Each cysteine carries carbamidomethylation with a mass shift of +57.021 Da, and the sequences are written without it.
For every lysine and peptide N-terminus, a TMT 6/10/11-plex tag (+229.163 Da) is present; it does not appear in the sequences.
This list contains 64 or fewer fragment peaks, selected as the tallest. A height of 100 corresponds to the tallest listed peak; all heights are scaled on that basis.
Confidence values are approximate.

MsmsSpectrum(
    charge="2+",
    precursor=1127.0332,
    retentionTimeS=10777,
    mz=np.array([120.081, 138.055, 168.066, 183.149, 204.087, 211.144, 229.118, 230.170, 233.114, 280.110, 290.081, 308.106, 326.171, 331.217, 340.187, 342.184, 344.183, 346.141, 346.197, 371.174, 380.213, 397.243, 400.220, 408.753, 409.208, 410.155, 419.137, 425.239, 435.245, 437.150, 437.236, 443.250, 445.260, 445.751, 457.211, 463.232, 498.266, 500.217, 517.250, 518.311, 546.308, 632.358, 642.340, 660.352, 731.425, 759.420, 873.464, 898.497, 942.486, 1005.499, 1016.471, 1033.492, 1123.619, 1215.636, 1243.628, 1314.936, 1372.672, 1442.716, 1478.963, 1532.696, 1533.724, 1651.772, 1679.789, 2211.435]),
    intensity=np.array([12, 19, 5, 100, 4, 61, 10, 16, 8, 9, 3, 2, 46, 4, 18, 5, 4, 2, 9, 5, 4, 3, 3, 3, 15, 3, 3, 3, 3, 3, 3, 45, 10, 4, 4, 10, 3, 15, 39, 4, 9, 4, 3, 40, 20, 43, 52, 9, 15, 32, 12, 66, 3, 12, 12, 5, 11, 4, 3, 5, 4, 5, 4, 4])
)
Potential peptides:
- TNTNVNCPIECFMPLDV | 0.99
Chemical formula: C93[13C]4H154N23[15N]O31S3 | Monoisotopic mass: 2252.0479 Da | Intensity explained: 59% | Cleavages seen: 13 of 16 | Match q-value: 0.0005 | Protein match: Fibronectin (FN1, P02751) | Stretches of unproven order: P8-I9, F12-M13, D16-V17
Interpreted peaks: 233.114 is y2+; 346.197 is y3+; 443.250 is y4+; 331.217 is b1+; 445.260 is b2+; 546.308 is b3+; 660.352 is b4+; 759.420 is b5+; 873.464 is b6+; 1033.492 is b7+; 1243.628 is b9+; 1372.672 is b10+; 1532.696 is b11+; 425.239 is y4-H2O+; 642.340 is b4-H2O+; 1016.471 is b7-NH3+; 518.311 is a3+; 632.358 is a4+; 731.425 is a5+; 1005.499 is a7+; 1215.636 is a9+; 326.171 is int PLD; 340.187 is int PIE; 342.184 is int MPL; 371.174 is int CPI; 419.137 is int ECF-H2O; 437.150 is int ECF; 457.211 is int MPLD; 500.217 is int CPIE; 120.081 is imm F; 230.170 is whole tag

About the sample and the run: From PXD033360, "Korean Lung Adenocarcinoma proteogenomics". Derived from Homo sapiens. Experimental condition: material: lung tissue; clinical group: never-smoker lung adenocarcinoma without EGFR or ALK alteration; extract: tryptic peptides, high-pH reversed-phase fraction, global proteome; fraction: 9. The protein sample was treated with trypsin for digestion. Acquired on Q Exactive with HCD.